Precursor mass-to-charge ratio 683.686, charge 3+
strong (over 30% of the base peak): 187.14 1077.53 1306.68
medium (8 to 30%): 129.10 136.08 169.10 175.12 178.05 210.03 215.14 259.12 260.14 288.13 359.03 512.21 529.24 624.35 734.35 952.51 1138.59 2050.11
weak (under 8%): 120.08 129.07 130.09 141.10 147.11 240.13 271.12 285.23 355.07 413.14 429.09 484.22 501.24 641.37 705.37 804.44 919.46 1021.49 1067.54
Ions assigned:
- 175.12: y1
- 624.35: y5
- 952.51: y8
- 1067.54: y9
- 1138.59: y10
- 1306.68: y12
- 215.14: b2
- 187.14: a2
- 141.10: int(PA-CO)
- 169.10: int(PA)
- 240.13: int(PAA)
- 136.08: Imm-Y
Rank 1: TLSGGGGNVPAADNTLGTKYR 90%
Modified residues: none; Intensity explained: 52%; Bond coverage: 7 of 20; Taxon: Candidatus Methylomirabilis; Precursor neutral mass: 2048.036 Da; Specificity: one end was not made by the enzyme

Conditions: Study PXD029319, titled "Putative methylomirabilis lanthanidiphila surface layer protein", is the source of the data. The sample analysed here came from Candidatus Methylomirabilis lanthanidiphila. Sample conditions: material: enriched S-layer patches from bioreactor enrichment culture; medium: nitrite mineral medium with methane; extract: S-layer enrichment (SDS boiling, ultracentrifugation). The proteins were cleaved with trypsin. The measurements were made on Q Exactive.